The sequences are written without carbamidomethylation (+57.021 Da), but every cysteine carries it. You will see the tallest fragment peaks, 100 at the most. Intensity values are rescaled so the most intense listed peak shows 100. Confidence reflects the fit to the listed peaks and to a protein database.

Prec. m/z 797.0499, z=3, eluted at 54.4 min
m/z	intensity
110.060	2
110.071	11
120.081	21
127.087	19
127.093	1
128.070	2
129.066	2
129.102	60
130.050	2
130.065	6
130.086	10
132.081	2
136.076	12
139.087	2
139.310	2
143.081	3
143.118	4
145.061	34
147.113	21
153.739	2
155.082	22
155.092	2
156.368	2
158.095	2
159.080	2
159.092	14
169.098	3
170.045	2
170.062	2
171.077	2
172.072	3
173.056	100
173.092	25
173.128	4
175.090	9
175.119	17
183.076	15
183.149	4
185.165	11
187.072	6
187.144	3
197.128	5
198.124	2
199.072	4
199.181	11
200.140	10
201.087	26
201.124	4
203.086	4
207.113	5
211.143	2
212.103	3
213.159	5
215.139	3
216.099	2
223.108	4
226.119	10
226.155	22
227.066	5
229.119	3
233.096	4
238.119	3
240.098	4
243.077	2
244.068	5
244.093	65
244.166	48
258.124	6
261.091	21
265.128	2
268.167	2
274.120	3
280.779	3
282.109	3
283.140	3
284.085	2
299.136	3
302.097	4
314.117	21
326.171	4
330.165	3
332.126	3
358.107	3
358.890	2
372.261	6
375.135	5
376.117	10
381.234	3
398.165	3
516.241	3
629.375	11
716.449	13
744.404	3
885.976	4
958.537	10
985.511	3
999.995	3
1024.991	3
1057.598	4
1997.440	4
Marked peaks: {"y1 +K": 147.113, "y2 +P": 244.166, "y3 +K": 372.261, "y5 +WA": 629.375, "y6 +D": 744.404, "y8 +TL": 958.537, "y9 +V": 1057.598, "y16++": 885.976, "b1 +[+43.0058]-E": 173.056, "b2 +A": 244.093, "b3 +M": 375.135, "y1-H2O": 129.102, "y1-NH3": 130.086, "y2-H2O": 226.155, "a1": 145.061, "a2": 216.099, "EDG-H2O internal": 284.085, "EDG internal": 302.097, "AME-H2O internal": 314.117, "TLD internal": 330.165, "AME internal": 332.126, "MED-H2O internal": 358.107, "MED internal": 376.117, "imm W": 159.092}
Suggested sequence: [+43.0058]-EAMEDGEIDGNKVTLDWAKPK, probability 85% / none of these, probability 15%
Calculated monoisotopic mass: 2388.1267 Da
Explained intensity: 52%
Protein match: Nucleolin (NCL, P19338)
Observed mass: 2388.128 Da

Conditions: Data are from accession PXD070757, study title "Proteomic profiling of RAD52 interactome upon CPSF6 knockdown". This one is from Homo sapiens. Sample details: strain: HEK293T; material: cells; genotype: control shRNA; treatment: RAD52-FLAG bait; extract: anti-FLAG immunoprecipitation. Enzymatic digestion was performed using trypsin. The fragmentation method was HCD, and the measurements were made on Q Exactive.